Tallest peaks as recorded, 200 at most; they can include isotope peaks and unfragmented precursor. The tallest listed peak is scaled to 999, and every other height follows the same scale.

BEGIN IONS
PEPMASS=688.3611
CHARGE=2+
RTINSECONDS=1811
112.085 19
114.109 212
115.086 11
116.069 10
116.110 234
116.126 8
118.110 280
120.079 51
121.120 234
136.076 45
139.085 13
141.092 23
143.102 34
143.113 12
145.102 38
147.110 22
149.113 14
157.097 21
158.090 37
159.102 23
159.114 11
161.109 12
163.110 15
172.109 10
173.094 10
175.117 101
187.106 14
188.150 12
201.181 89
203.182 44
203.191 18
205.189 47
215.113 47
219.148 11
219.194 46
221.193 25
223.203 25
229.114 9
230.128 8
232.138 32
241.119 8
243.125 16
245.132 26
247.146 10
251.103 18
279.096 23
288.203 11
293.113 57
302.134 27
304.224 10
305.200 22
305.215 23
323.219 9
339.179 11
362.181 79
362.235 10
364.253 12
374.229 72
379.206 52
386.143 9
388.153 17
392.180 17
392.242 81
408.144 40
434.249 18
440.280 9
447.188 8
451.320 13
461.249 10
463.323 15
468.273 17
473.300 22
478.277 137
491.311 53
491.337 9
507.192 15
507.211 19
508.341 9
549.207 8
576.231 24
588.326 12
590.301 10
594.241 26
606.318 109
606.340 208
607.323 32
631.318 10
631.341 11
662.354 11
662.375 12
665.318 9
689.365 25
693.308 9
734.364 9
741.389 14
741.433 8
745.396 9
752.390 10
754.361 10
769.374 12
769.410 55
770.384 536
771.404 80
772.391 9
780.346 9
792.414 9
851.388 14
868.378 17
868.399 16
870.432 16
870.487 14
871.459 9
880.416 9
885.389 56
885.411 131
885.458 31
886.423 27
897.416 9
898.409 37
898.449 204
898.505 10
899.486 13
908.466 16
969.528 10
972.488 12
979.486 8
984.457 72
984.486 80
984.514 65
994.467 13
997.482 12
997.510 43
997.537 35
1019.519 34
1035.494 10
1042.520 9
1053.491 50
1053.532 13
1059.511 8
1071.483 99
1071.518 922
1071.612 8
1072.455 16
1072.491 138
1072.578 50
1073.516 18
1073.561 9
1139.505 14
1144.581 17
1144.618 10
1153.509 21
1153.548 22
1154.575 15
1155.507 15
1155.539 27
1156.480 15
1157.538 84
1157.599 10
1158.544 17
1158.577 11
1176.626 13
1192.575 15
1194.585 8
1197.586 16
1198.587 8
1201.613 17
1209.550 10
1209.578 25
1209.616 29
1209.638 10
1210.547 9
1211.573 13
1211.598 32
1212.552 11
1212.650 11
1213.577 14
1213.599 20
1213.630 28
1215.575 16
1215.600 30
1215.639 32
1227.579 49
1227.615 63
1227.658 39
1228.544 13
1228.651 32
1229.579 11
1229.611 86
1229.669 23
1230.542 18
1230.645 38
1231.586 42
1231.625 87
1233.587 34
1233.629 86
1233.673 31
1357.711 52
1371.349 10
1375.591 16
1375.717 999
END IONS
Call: [+304.2054]-SVDYEVFGR
Match probability: 99%
Mods: an iTRAQ 8-plex tag on the N-terminus
Theoretical neutral mass: 1374.7086 Da
Share of listed intensity explained: 46%
Organism: Felis catus
Measured neutral mass: 1374.708 Da
Residues whose order the peaks leave open: none
Fragment matches: tag reporter 114.11, tag reporter 116.11, tag reporter 118.11, tag reporter 121.12, imm. Y 136.08, y(1)-NH3 158.09, y(1) 175.12, y(2)-NH3 215.11, y(2) 232.14, y(3)-NH3 362.18, a(1) 364.25, y(3) 379.21, YEV internal 392.18, b(1) 392.24, y(4)-NH3 461.25, a(2) 463.32, b(2)-H2O 473.30, y(4) 478.28, b(2) 491.31, VDYE internal 507.21, b(3)-H2O 588.33, y(5)-NH3 590.30, b(3) 606.34, b(4) 769.41, y(6) 770.38, y(7)-NH3 868.38, y(7) 885.41, y(7) iso1 886.42, b(5) 898.45, b(6)-H2O 979.49, y(8) 984.49, b(6) 997.51, b(7) 1144.58, b(8) 1201.61, precursor 1375.72

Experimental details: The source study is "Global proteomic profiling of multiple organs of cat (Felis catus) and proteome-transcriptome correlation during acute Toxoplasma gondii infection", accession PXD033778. Sample origin: Felis catus. Sample details: time: 7 days post-infection. Cleaved with trypsin. The spectra were recorded on TripleTOF 5600.